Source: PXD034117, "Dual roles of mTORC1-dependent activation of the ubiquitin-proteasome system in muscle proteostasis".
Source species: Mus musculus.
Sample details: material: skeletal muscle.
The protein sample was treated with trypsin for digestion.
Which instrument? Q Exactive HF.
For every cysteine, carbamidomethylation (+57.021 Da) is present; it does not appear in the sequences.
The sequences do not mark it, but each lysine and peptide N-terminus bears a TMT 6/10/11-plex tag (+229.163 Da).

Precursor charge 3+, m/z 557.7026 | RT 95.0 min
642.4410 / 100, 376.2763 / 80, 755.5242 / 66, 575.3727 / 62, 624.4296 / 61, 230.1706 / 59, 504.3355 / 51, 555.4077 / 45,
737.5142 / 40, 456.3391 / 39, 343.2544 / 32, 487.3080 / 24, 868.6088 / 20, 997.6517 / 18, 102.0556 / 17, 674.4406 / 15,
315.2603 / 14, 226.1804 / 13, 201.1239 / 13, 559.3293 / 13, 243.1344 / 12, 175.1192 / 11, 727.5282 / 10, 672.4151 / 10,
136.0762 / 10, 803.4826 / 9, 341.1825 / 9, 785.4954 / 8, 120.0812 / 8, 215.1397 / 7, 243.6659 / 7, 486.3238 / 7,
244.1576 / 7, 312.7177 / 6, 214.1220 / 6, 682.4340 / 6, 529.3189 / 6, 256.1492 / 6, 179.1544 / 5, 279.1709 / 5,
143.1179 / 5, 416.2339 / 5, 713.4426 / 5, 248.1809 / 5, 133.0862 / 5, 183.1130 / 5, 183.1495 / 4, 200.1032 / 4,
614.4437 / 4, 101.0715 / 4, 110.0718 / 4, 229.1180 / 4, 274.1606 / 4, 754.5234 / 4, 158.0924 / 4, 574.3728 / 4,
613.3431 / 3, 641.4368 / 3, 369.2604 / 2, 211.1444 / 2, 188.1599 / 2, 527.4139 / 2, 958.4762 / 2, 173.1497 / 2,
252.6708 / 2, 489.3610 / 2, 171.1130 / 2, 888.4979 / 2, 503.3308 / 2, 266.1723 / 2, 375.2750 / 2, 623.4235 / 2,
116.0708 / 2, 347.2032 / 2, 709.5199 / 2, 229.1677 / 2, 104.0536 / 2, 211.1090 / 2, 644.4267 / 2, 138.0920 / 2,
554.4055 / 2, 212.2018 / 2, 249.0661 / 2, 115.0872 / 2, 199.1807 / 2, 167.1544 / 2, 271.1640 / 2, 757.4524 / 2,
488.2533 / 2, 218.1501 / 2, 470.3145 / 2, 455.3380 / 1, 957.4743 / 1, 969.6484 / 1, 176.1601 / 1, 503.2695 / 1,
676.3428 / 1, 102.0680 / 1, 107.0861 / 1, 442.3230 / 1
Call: ILVSLIEVAQK - 99%
Chemical formula: C72[13C]8H141N15[15N]2O20
Calculated monoisotopic mass: 1670.0748 Da
Mass error: +6.7 ppm
Share of listed intensity explained: 78%
Taxon: Mus musculus
Observed mass: 1670.086 Da
Assignments: {"y1": 376.2763, "y2": 504.3355, "y2^2+": 252.6708, "y3": 575.3727, "y4": 674.4406, "y5": 803.4826, "b1": 343.2544, "b2": 456.3391, "b3": 555.4077, "b4": 642.4410, "b5": 755.5242, "b6": 868.6088, "b7": 997.6517, "y2-H2O": 486.3238, "y2-NH3": 487.3080, "y2-NH3^2+": 244.1576, "b4-H2O": 624.4296, "b5-H2O": 737.5142, "a1": 315.2603, "a3": 527.4139, "a4": 614.4437, "a5": 727.5282, "internal-VA-CO": 143.1179, "internal-VA": 171.1130, "internal-SL-H2O": 183.1130, "internal-AQ": 200.1032, "internal-SL": 201.1239, "internal-EV-H2O": 211.1090, "internal-IE-CO": 215.1397, "internal-EV": 229.1180, "internal-IE": 243.1344, "Imm-Q": 101.0715, "Imm-E": 102.0556, "whole tag": 230.1706}
Another precursor seems to contribute: IESILMSLPLTAR (3+), giving y1 175.1192, y3 347.2032, b3 559.3293, b4 672.4151, b5 785.4954, y8 888.4979